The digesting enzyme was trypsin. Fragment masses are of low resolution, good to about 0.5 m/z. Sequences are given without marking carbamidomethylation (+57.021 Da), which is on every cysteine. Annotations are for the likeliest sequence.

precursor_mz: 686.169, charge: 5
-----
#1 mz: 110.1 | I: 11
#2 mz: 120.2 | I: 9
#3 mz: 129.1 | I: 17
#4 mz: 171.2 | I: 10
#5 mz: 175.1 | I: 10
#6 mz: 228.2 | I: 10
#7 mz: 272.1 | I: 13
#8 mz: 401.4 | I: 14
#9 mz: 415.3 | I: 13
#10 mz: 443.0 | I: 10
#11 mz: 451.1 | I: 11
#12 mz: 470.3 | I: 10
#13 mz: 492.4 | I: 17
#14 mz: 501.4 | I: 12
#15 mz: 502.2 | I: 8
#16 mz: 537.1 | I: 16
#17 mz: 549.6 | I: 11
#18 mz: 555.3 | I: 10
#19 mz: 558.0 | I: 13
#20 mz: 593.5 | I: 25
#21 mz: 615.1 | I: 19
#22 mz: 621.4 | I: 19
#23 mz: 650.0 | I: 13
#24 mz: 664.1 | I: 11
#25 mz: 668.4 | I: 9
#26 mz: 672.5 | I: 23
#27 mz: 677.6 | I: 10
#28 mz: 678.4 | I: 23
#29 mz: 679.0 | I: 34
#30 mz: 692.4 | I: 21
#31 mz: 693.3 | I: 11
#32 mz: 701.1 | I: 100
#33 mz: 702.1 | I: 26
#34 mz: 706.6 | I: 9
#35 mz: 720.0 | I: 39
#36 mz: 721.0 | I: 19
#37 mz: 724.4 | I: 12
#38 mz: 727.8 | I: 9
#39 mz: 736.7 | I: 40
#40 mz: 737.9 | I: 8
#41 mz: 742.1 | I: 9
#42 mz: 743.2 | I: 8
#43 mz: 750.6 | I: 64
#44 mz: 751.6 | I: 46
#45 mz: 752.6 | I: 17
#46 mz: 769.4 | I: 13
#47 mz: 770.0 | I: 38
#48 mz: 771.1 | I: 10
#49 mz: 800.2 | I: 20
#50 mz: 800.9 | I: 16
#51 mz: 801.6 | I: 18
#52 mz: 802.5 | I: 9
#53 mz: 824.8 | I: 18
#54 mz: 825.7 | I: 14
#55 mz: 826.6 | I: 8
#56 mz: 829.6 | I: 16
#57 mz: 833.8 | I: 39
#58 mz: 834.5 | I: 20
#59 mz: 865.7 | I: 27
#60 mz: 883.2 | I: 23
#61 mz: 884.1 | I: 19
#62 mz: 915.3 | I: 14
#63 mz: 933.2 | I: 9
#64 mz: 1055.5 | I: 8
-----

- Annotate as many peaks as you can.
  175.1 [y1], 650.0 [y11²⁺], 678.4 [y12²⁺], 865.7 [y15²⁺], 915.3 [y16²⁺], 621.4 [b5], 692.4 [b6], 829.6 [b7], 415.3 [b7²⁺], 451.1 [b8²⁺], 501.4 [b9²⁺], 558.0 [b10²⁺], 615.1 [b11²⁺], 672.5 [b12²⁺], 701.1 [b13²⁺], 750.6 [b14²⁺], 800.2 [b15²⁺], 1055.5 [y9-NH3], 110.1 [immonium H], 693.3 [b6 M+1]

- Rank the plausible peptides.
  #1 IRHVDAHATLNDGVVVQVM[Oxidation]GLLSNNNQALRR (0.99)

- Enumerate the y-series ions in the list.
  y1, y11, y12, y15 and y16.

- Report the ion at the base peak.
  The ion b13²⁺ gives the peak at m/z 701.1; it corresponds to the first 13 residues (IRHVDAHATLNDG), charge 2+.

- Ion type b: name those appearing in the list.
  b5, b6, b7, b8, b9, b10, b11, b12, b13, b14 and b15.